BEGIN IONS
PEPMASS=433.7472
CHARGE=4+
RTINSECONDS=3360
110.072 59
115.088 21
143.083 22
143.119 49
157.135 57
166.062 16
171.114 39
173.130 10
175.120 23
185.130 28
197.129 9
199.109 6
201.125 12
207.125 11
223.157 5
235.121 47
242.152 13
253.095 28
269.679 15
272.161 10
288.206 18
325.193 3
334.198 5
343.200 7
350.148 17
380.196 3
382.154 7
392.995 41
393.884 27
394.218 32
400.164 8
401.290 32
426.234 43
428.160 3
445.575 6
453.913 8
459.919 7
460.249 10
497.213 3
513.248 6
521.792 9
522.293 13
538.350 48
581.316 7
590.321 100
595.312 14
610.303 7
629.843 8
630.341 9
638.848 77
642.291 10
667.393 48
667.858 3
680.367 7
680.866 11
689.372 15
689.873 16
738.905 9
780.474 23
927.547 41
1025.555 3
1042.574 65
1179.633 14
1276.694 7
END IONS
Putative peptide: LAAVTPHDFIEHILR (confidence 99%)
Mods: none
Chemical formula: C80H126N22O21
Theoretical neutral mass: 1730.9468 Da
Intensity explained: 90%
Protein: G1/S-specific cyclin-D2 (CCND2, P30279)
Residues: 151-165
Taxon: Homo sapiens
Stretches of unproven order: L1-A2
Fragment annotation: 110.072 (immonium H) | 115.088 (int(AA-CO)) | 143.083 (int(AA)) | 143.119 (int(AV-CO)) | 157.135 (a_2) | 171.114 (int(AV)) | 173.130 (int(VT-CO)) | 175.120 (y_1) | 185.130 (b_2) | 199.109 (int(TP)) | 201.125 (int(VT)) | 207.125 (int(PH-CO)) | 235.121 (int(PH)) | 242.152 (int(AAV)) | 253.095 (int(HD)) | 269.679 (y_4²⁺) | 272.161 (int(AVT)) | 288.206 (y_2) | 325.193 (y_5-H2O²⁺) | 334.198 (y_5²⁺) | 343.200 (int(AAVT)) | 350.148 (int(PHD)) | 380.196 (int(IEH)) | 393.884 (y_9³⁺) | 394.218 (y_9³⁺+i) | 400.164 (int(HDF)) | 401.290 (y_3) | 426.234 (y_10³⁺) | 459.919 (y_11³⁺) | 460.249 (y_11³⁺+i) | 513.248 (int(HDFI)) | 521.792 (y_8²⁺) | 538.350 (y_4) | 581.316 (y_9-H2O²⁺) | 590.321 (y_9²⁺) | 610.303 (int(PHDFI)) | 629.843 (y_10-H2O²⁺) | 630.341 (y_10-NH3²⁺) | 638.848 (y_10²⁺) | 667.393 (y_5) | 680.367 (y_11-H2O²⁺) | 680.866 (y_11-H2O²⁺+i) | 689.372 (y_11²⁺) | 689.873 (y_11²⁺+i) | 738.905 (y_12²⁺) | 780.474 (y_6) | 927.547 (y_7) | 1025.555 (y_8-NH3) | 1042.574 (y_8) | 1179.633 (y_9) | 1276.694 (y_10)

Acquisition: Sample from Homo sapiens. Fragmentation mode: HCD.